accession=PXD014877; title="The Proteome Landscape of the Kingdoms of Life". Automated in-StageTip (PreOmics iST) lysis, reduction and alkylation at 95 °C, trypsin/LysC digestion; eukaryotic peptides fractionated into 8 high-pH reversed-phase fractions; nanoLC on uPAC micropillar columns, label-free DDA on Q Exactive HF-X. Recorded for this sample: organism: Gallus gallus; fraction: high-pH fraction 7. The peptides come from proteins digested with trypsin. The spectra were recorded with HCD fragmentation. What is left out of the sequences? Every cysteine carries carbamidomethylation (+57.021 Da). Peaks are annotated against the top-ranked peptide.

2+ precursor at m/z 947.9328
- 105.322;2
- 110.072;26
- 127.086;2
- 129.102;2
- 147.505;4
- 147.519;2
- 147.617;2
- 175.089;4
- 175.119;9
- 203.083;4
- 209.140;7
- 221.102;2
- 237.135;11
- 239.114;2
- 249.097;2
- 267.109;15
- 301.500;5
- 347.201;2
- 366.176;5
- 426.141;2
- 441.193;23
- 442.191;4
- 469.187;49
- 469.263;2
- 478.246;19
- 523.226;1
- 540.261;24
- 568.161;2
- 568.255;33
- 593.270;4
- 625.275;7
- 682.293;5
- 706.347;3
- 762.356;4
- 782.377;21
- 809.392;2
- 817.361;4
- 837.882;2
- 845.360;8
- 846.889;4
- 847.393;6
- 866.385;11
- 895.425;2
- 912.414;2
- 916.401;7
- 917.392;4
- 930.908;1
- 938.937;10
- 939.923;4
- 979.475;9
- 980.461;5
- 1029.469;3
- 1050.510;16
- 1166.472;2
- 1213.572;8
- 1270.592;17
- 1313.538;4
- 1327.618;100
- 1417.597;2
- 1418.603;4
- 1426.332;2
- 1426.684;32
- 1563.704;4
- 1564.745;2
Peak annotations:
* 1327.62 = y12
* 469.19 = b4
* 568.26 = b5
* 1426.68 = y13
* 110.07 = Imm-H
* 540.26 = a5
* 441.19 = a4
* 782.38 = y14^2+
* 478.25 = y4
* 1270.59 = y11
* 1050.51 = y9
* 267.11 = int(EH)
* 866.39 = y7
* 237.14 = int(HV)
* 938.94 = precursor-H2O^2+
* 979.48 = y8
* 175.12 = y1
* 1213.57 = y10
* 845.36 = b8
* 209.14 = int(HV-CO)
* 916.40 = b9
* 625.28 = b6
* 847.39 = y15^2+ M+1
* 682.29 = b7
* 366.18 = int(EHV)
* 203.08 = b2
* 846.89 = y15^2+
* 175.09 = a2
* 817.36 = a8
* 593.27 = y5
* 706.35 = y6
* 1029.47 = b10
* 837.88 = y15-H2O^2+
* 1417.60 = b13
* 239.11 = int(EH-CO)
* 249.10 = int(EH-H2O)
* 912.41 = y16^2+
* 347.20 = y3
Candidates, best first:
1. AMEHVGGYALCLDMTAR, probability 99%
Modified residues: only the fixed ones
Theoretical neutral mass: 1893.8536 Da
Matched intensity: 88%
Bonds covered: 15 of 16
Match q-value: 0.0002
Protein: Oxaloacetate tautomerase FAHD1, mitochondrial (FAHD1, F1NXZ7)
Species: Gallus gallus
Residues whose order the peaks leave open: T15-A16